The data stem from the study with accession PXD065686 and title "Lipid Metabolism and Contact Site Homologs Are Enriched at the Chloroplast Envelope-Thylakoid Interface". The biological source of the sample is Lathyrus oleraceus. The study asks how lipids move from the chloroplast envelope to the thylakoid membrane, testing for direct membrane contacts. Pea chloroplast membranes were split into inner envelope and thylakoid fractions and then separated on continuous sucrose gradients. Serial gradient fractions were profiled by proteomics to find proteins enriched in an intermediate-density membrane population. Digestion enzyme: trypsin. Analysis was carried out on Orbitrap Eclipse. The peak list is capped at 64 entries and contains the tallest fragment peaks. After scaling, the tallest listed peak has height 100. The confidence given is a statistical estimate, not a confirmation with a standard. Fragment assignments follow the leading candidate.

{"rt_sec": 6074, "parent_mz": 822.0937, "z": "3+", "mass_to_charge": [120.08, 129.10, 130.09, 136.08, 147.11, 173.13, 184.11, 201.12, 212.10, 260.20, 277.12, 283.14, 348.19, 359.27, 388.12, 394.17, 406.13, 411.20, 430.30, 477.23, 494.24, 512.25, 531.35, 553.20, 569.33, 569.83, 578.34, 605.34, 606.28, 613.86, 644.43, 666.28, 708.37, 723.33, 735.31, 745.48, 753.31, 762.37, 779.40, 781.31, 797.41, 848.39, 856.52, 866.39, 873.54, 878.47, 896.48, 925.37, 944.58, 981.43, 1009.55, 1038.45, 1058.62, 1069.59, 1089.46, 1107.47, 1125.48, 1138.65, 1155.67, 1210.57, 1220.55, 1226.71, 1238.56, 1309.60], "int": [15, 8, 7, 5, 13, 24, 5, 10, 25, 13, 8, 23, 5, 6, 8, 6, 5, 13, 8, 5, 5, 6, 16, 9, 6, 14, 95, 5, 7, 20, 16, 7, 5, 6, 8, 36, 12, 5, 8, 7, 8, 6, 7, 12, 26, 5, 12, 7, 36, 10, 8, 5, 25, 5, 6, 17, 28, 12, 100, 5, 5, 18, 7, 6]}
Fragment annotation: y1 +K = 147.11, y2 +I = 260.20, y3 +V = 359.27, y4 +A = 430.30, y5 +T = 531.35, y6 +L = 644.43, y7 +T = 745.48, y8 +Q = 873.54, y9 +A = 944.58, y10 +N = 1058.62, y11 +P = 1155.67, y11++ = 578.34, y12 +A = 1226.71, y12++ = 613.86, b2 +SL = 201.12, b3 +F = 348.19, b4 +E = 477.23, b5 +E = 606.28, b6 +M(ox) = 753.31, b7 +I = 866.39, b8 +D = 981.43, b10 +SG = 1125.48, b11 +I = 1238.56, b12 +A = 1309.60, y1-H2O = 129.10, y1-NH3 = 130.09, y8-NH3 = 856.52, y11-NH3 = 1138.65, y11-H2O++ = 569.33, y11-NH3++ = 569.83, y12-NH3++ = 605.34, b6-H2O = 735.31, b7-H2O = 848.39, b10-H2O = 1107.47, b11-H2O = 1220.55, a2 = 173.13, a11 = 1210.57, int(PN-CO) = 184.11, int(PN) = 212.10, int(FE) = 277.12, int(APN) = 283.14, int(EEM(ox)-H2O) = 388.12, int(EEM(ox)) = 406.13, int(PNAQ) = 411.20, int(PNAQT) = 512.25, int(FEEM(ox)) = 553.20, Imm-F = 120.08
Candidate sequences:
1. SLFEEM(ox)IDSGIAPNAQTLTAVIK | very high, 99%
Mods: oxidation on M6
Monoisotopic mass: 2463.2567 Da
Matched intensity: 88%
Species: Pisum sativum
Neutral mass: 2463.259 Da
Order taken from the database: S1-L2, S9-G10